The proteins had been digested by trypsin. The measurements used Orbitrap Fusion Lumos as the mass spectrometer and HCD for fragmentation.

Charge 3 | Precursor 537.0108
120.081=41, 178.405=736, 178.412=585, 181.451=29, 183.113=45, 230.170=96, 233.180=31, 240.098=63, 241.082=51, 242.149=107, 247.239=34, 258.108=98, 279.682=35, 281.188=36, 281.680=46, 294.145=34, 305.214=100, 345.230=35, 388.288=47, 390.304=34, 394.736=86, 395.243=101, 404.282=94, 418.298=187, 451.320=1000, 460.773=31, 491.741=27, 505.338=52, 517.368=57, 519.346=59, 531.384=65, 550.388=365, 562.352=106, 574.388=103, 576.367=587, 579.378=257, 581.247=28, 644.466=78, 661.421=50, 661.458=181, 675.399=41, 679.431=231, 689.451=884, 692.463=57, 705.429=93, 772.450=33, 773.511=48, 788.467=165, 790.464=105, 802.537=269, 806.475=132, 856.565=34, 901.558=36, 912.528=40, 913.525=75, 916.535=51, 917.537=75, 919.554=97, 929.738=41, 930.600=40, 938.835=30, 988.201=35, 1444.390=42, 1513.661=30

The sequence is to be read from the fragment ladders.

The precursor is at m/z 537.0108, its charge is 3+, and its neutral mass is 1608.011 Da.

y ladder, starting at 19.018 for water plus a proton, read from the C-terminus:
y1 451.320: +432.302 = K(+304.21)
y2 550.388: +99.068 = V
y3 679.431: +129.043 = E
Intact peptide (MH+) less the final y ion: 929.59 = an open gap

The b series is read from the N-terminus and starts from a proton (1.007):
b1 418.298: +417.291 = L/I with the terminal +304.21
b2 519.346: +101.048 = T
b3 576.367: +57.021 = G
b4 689.451: +113.084 = L/I
b5 802.537: +113.086 = L/I
b6 930.600: +128.063 = Q
Interval from the last b ion to the full peptide (MH+ less H2O): 660.41 = an open gap

Match = [+304.2071]-LTGILQEVK[+304.2071], mass (calc.) = 1608.011 Da. The mass differences alone cannot distinguish L from I.

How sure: firm
What each peak is: 240.10 internal-QE-H2O, 242.15 internal-LQ, 258.11 internal-QE, 305.21 tag ion, 390.30 a1, 395.24 y4-H2O++, 418.30 b1, 451.32 y1, 519.35 b2, 550.39 y2, 576.37 b3, 661.42 y3-H2O, 661.46 a4, 679.43 y3, 689.45 b4, 790.46 y4-NH3, 802.54 b5, 930.60 b6